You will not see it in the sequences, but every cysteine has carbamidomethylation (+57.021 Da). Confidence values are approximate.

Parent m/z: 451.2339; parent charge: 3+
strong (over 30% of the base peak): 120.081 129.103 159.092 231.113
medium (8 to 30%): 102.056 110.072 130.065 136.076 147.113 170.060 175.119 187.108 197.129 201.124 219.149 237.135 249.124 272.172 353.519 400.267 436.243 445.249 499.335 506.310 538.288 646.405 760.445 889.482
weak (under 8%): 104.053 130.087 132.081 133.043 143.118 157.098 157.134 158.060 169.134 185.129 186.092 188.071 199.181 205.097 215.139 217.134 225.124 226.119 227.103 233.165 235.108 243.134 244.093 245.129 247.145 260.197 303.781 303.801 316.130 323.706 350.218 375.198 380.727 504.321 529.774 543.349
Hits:
* EFWENFVKPR (very high, 99%)
Molecular formula: C65H90N16O16
Precursor mass error: +5.8 ppm
Explained intensity: 51%
Protein match: Uncharacterized protein LOC116288376 (LOC116288376, A0A6P8H6N2)
Position in protein: 61-70
Observed mass: 1350.680 Da
Annotation:
| m/z | ion |
|---|---|
| 175.119 | y(1) |
| 272.172 | y(2) |
| 400.267 | y(3) |
| 499.335 | y(4) |
| 646.405 | y(5) |
| 323.706 | y(5)^2 |
| 760.445 | y(6) |
| 380.727 | y(6)^2 |
| 889.482 | y(7) |
| 445.249 | y(7)^2 |
| 538.288 | y(8)^2 |
| 436.243 | y(7)-18^2 |
| 529.774 | y(8)-17^2 |
| 102.056 | a(1) |
| 249.124 | a(2) |
| 219.149 | internal-FV-28 |
| 244.093 | internal-EN |
| 247.145 | internal-FV |
| 316.130 | internal-WE |
| 120.081 | imm(F) |
| 159.092 | imm(W) |

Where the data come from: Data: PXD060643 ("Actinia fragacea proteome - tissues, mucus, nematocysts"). The sample material stems from Actinia fragacea. Sample details: extract: SDT buffer protein extract, trypsin digest. The digesting enzyme was trypsin. For these measurements the instrument was Q Exactive HF and fragmentation was done by HCD.